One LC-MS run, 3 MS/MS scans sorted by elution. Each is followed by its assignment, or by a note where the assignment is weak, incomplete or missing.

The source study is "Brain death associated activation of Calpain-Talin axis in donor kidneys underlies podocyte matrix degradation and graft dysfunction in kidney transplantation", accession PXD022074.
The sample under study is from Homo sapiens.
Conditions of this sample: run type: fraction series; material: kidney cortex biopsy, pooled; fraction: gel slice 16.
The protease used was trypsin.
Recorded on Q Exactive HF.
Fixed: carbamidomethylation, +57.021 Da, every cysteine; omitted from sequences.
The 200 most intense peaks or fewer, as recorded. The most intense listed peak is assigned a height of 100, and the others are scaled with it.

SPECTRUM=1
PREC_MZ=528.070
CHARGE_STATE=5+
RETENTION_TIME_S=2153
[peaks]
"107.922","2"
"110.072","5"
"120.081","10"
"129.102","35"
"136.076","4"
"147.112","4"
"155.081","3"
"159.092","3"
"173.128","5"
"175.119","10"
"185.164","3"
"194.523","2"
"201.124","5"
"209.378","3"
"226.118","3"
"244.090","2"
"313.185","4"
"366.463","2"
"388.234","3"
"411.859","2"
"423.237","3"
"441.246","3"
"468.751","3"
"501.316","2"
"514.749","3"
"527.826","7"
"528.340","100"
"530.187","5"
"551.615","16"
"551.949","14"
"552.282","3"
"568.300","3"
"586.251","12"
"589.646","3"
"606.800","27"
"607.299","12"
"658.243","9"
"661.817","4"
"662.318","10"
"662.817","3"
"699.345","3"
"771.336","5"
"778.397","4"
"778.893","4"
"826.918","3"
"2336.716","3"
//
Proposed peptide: APDMDQLVLPSKQPSSNKLHNCR via the M+1 peak
How sure: 0.90
Lower-ranked matches: nothing close
Interpreted peaks:
y10^2 606.800
y14^3 551.615
y14^3+i 551.949
y4 586.251
y10^2+i 607.299
y11-17^2 662.318
y1 175.119
b6 658.243
H immonium 110.072
b7 771.336
b5 530.187
PSK internal 313.185
y13^2 778.397
y11-18^2 661.817
y13^2+i 778.893
y14^2 826.918
y5 699.345
y11-17^2+i 662.817
PSKQ internal 441.246
y8^2 514.749
QP internal 226.118
y14^3+2i 552.282

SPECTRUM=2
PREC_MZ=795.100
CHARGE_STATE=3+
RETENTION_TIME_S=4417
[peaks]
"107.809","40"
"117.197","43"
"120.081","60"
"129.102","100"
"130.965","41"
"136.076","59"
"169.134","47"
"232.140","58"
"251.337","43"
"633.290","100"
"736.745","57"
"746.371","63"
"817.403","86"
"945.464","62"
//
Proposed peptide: SSPVEALKGLVDKLQALTGNEGR via the M+1 peak
How sure: 0.60
Lower-ranked matches: nothing close
Interpreted peaks:
y6 633.290
y8 817.403
y7 746.371
y9 945.464
y2 232.140
y21^3 736.745

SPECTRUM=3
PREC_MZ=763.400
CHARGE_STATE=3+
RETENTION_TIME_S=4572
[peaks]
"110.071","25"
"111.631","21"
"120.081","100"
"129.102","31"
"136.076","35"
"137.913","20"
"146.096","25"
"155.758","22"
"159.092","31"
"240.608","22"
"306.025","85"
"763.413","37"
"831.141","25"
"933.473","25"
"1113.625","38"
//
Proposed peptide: unidentified